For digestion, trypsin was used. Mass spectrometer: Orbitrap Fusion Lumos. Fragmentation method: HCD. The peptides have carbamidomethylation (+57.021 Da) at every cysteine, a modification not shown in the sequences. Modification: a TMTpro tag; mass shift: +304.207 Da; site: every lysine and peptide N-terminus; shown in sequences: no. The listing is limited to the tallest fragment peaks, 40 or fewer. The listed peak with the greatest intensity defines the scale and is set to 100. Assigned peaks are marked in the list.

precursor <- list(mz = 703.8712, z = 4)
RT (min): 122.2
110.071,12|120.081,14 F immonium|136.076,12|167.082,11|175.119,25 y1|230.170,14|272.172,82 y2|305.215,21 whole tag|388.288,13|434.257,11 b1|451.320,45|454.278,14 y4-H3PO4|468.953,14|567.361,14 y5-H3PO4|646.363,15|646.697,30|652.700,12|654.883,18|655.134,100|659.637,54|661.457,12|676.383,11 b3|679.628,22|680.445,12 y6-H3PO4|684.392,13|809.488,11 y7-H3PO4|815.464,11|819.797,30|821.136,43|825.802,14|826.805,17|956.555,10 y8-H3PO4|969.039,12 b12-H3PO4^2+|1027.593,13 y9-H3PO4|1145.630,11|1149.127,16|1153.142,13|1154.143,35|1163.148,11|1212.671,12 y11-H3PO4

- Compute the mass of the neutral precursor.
  Computed: 2811.456 Da. Method: (m/z − 1.00728) × 4.

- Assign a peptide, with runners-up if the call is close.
  ELEKRAS(ph)GQAFELILS(ph)PR, 99%